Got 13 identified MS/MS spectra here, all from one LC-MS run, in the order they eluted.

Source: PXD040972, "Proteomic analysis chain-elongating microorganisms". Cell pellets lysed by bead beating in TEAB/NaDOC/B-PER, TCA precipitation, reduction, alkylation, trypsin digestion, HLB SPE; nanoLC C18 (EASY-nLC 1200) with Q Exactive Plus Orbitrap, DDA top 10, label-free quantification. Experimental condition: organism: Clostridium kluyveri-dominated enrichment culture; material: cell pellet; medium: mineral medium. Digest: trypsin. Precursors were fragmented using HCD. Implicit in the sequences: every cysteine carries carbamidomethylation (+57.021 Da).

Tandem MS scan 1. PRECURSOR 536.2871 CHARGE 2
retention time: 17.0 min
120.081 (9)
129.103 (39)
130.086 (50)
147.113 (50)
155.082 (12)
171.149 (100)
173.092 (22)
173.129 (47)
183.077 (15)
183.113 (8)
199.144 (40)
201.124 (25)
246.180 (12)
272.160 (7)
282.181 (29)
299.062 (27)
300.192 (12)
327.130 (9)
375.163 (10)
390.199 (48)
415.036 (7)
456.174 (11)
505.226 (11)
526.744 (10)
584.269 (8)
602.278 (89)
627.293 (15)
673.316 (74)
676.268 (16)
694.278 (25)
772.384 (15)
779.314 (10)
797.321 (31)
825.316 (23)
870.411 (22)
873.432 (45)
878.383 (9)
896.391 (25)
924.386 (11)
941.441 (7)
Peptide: VVTVAPDGGEK
Probability correct: 0.99
What each peak is: 129.103 (y1-H2O); 130.086 (y1-NH3); 147.113 (y1); 171.149 (a2); 173.129 (internal VT-CO); 183.113 (internal VT-H2O); 199.144 (b2); 201.124 (internal VT); 272.160 (internal TVA); 282.181 (b3-H2O); 300.192 (b3); 327.130 (internal PDGG); 390.199 (y4); 456.174 (internal PDGGE); 505.226 (y5); 584.269 (y6-H2O); 602.278 (y6); 673.316 (y7); 772.384 (y8); 873.432 (y9)

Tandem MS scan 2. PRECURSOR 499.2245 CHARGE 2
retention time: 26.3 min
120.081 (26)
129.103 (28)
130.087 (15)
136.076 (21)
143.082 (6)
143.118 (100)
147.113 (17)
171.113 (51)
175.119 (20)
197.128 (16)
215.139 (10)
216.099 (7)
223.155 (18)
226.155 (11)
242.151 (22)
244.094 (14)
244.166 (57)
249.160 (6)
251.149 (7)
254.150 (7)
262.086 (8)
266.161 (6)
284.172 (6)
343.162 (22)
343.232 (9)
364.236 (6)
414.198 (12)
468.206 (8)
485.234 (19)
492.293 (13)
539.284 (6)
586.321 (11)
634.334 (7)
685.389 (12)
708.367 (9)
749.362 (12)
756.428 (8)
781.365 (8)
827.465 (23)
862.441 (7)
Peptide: CETDFVAR
Probability correct: 0.90
What each peak is: 120.081 (imm. F); 175.119 (y1); 262.086 (a2); 492.293 (y4); 708.367 (y6)

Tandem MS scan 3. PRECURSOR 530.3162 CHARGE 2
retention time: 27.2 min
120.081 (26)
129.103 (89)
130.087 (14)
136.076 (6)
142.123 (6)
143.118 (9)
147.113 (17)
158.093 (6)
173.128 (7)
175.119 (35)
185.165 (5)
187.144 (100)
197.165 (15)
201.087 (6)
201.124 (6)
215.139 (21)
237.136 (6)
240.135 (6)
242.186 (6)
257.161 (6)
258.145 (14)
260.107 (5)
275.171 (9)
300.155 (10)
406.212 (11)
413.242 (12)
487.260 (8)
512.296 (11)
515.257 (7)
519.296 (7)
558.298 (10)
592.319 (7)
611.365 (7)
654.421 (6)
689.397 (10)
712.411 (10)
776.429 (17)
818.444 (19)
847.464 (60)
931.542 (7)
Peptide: KIAEVLMQK
Probability correct: 0.99
What each peak is: 129.103 (y1-H2O); 130.087 (y1-NH3); 147.113 (y1); 242.186 (b2); 257.161 (y2-H2O); 258.145 (y2-NH3); 275.171 (y2); 406.212 (y3); 519.296 (y4); 654.421 (b6); 818.444 (y7)

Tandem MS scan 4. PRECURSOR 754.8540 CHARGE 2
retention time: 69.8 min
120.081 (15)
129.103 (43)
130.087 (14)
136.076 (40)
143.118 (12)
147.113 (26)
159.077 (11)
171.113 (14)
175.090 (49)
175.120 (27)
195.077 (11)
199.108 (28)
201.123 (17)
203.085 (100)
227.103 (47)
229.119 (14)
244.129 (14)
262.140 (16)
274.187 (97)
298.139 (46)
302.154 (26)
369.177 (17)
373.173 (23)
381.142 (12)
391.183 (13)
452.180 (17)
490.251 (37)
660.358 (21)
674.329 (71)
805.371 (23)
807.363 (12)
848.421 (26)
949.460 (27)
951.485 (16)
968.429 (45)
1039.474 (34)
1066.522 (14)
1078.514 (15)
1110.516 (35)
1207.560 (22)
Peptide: MAVEETGMGIVEDK
Probability correct: 0.99
What each peak is: 129.103 (y1-H2O); 130.087 (y1-NH3); 147.113 (y1); 175.090 (a2); 203.085 (b2); 244.129 (y2-H2O); 262.140 (y2); 302.154 (b3); 373.173 (y3-H2O); 391.183 (y3); 490.251 (y4); 660.358 (y6); 848.421 (y8); 949.460 (y9); 1078.514 (y10); 1207.560 (y11)

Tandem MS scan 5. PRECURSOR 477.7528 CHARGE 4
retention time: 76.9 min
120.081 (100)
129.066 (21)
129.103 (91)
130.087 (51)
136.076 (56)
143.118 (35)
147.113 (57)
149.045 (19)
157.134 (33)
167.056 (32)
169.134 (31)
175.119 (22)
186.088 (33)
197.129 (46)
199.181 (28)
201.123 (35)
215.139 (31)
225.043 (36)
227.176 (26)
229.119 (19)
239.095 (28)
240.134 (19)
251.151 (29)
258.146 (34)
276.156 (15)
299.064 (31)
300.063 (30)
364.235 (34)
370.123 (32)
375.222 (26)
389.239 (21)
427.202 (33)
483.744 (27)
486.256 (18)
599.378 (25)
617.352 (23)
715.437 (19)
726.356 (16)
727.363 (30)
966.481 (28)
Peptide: KAGWDTHGLPVELEVEK
Probability correct: 0.90
What each peak is: 120.081 (b3-H2O(2+)); 129.103 (y1-H2O); 130.087 (y1-NH3); 147.113 (y1); 240.134 (b3-NH3); 258.146 (y2-H2O); 276.156 (y2); 375.222 (y3); 427.202 (b8(2+)); 483.744 (b9(2+)); 486.256 (y4-H2O); 617.352 (y5); 966.481 (b9)

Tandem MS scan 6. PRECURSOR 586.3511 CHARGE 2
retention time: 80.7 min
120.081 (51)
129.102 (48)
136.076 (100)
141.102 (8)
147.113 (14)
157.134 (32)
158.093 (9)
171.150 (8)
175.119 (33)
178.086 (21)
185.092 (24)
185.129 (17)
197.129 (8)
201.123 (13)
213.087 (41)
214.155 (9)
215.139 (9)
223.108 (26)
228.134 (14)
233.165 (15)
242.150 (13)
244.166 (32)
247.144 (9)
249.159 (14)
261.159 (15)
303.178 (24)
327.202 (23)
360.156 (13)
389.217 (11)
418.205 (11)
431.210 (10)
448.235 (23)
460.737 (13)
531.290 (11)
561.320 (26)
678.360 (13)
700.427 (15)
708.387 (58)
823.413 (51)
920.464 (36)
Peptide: ALTSVITELPK
Probability correct: 0.90
What each peak is: 129.102 (y1-H2O); 147.113 (y1); 157.134 (a2); 185.129 (b2); 244.166 (y2); 700.427 (y6)

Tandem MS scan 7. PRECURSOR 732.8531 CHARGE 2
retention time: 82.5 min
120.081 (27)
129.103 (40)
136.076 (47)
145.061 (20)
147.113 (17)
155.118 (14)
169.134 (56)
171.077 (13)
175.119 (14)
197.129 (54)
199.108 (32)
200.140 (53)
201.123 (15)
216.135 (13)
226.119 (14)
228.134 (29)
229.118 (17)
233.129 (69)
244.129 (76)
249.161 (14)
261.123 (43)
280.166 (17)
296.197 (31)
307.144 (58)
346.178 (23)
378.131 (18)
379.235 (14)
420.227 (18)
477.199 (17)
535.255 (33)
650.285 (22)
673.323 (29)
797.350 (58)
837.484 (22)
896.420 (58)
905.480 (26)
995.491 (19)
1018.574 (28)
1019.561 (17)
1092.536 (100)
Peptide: SGVEPVVFDDICK
Probability correct: 0.99
What each peak is: 120.081 (imm. F); 129.103 (y1-H2O); 145.061 (b2); 147.113 (y1); 169.134 (internal PV-CO); 197.129 (internal PV); 201.123 (internal VE-CO); 216.135 (a3); 226.119 (b3-H2O); 229.118 (internal VE); 244.129 (b3); 296.197 (internal PVV); 307.144 (y2); 378.131 (internal FDD); 420.227 (y3); 477.199 (internal VFDD); 535.255 (y4); 650.285 (y5); 673.323 (internal PVVFDD); 797.350 (y6); 896.420 (y7); 995.491 (y8); 1092.536 (y9)

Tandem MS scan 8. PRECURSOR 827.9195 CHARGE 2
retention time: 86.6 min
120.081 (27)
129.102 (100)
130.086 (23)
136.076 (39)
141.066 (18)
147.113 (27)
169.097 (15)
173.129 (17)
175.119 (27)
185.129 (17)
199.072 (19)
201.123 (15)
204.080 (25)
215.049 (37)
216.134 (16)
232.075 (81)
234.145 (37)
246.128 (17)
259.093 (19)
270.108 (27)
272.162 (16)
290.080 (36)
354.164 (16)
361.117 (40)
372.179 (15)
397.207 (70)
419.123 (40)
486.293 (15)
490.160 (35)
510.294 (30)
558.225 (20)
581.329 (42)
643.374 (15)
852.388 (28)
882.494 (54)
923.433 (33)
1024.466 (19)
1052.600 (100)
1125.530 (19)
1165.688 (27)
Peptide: ACEELGITTVAIYSK
Probability correct: 0.99
What each peak is: 129.102 (y1-H2O); 130.086 (y1-NH3); 136.076 (imm. Y); 147.113 (y1); 173.129 (internal TV-CO); 185.129 (internal AI); 201.123 (internal TV); 204.080 (a2); 216.134 (y2-H2O); 232.075 (b2); 234.145 (y2); 259.093 (internal EE); 272.162 (internal GIT); 290.080 (internal CE); 354.164 (internal EEL-H2O); 361.117 (b3); 372.179 (internal EEL); 397.207 (y3); 419.123 (internal CEE); 490.160 (b4); 510.294 (y4); 581.329 (y5); 882.494 (y8); 1052.600 (y10); 1165.688 (y11)

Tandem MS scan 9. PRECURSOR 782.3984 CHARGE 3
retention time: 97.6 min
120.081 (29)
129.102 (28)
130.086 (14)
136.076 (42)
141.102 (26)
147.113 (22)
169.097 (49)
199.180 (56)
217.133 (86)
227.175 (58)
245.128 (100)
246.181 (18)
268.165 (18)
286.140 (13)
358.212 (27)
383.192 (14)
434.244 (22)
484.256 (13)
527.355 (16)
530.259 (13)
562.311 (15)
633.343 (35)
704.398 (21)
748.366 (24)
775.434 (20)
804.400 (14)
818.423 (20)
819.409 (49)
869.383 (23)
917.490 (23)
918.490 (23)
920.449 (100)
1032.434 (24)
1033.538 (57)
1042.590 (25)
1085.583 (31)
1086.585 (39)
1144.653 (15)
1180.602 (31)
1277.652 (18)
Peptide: MGHVESEVYLASPAVAAASAVTGK
Probability correct: 0.90
What each peak is: 129.102 (y1-H2O); 130.086 (y1-NH3); 136.076 (imm. Y); 147.113 (y1); 562.311 (y6); 704.398 (y8); 775.434 (y9); 869.383 (b8); 1032.434 (b9); 1042.590 (y12)

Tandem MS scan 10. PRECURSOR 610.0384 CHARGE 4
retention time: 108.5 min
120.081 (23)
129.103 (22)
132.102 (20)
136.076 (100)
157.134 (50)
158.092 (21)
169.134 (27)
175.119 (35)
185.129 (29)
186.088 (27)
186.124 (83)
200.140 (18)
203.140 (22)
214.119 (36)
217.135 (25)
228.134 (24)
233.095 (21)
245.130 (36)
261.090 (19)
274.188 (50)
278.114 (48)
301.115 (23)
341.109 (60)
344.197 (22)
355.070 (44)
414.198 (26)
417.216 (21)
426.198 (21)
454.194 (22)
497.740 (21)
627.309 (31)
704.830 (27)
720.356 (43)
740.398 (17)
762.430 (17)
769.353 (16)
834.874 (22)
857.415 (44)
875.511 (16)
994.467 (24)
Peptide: EDNLIAIMEGELDHHSTEEVR
Probability correct: 0.90
What each peak is: 158.092 (y1-NH3); 175.119 (y1); 274.188 (y2); 341.109 (b3-H2O); 454.194 (b4-H2O); 497.740 (y8(2+)); 704.830 (y12(2+)); 720.356 (y6); 769.353 (y13(2+)); 834.874 (y14(2+)); 857.415 (y7); 994.467 (y8)

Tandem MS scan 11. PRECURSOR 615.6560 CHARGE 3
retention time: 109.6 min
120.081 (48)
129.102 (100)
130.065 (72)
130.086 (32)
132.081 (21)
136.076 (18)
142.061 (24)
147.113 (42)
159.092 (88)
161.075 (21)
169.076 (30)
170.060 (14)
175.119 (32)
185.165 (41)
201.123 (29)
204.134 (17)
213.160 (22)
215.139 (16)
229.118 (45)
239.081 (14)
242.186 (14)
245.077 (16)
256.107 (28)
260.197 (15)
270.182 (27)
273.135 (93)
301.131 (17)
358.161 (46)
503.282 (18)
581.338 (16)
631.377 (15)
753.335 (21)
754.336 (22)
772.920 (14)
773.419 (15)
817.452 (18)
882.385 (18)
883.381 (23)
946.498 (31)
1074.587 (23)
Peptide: NWLDEIKEWKENLK
Probability correct: 0.99
What each peak is: 129.102 (y1-H2O); 130.086 (y1-NH3); 147.113 (y1); 159.092 (imm. W); 242.186 (y2-H2O); 260.197 (y2); 273.135 (a2); 301.131 (b2); 358.161 (internal LDE); 503.282 (y4); 631.377 (y5); 754.336 (b6-NH3); 772.920 (y12(2+)); 773.419 (y12(2+) iso1); 817.452 (y6); 946.498 (y7); 1074.587 (y8)

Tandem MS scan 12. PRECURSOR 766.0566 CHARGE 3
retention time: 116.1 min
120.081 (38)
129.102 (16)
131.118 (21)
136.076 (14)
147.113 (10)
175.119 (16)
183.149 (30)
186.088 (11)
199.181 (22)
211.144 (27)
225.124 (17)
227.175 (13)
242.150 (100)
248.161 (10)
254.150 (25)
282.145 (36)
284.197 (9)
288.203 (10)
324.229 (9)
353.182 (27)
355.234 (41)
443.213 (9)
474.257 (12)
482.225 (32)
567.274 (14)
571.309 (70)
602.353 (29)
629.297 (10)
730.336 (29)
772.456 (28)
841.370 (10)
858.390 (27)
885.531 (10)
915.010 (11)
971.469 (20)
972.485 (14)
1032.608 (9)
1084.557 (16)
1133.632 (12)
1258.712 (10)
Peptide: LPNEQKEEMILLQYFNMR
Probability correct: 0.90
What each peak is: 120.081 (imm. F); 136.076 (imm. Y); 175.119 (y1); 183.149 (a2); 211.144 (b2); 355.234 (internal LLQ); 567.274 (y4); 730.336 (y5); 841.370 (y6-NH3); 858.390 (y6); 971.469 (y7); 1084.557 (y8)

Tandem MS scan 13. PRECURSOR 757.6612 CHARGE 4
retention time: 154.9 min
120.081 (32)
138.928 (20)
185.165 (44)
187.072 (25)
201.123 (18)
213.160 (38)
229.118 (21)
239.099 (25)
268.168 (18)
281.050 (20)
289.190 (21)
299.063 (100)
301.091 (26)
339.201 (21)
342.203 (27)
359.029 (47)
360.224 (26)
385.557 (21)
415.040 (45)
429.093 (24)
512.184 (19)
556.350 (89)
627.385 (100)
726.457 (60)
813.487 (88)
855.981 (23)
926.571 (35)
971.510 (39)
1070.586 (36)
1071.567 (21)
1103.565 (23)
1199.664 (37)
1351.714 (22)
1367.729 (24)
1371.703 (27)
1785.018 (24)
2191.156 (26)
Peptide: LVELGVSASDVLVVGGEGFSDALSVAPVAAAK
Probability correct: 0.90
What each peak is: 120.081 (imm. F); 185.165 (a2); 187.072 (internal GE); 201.123 (y2-NH3); 213.160 (b2); 229.118 (internal VE); 268.168 (internal VAP); 289.190 (y3); 339.201 (internal APVA); 342.203 (b3); 360.224 (y4); 556.350 (y6); 627.385 (y7); 726.457 (y8); 813.487 (y9); 926.571 (y10); 971.510 (b10); 1070.586 (b11); 1199.664 (y13)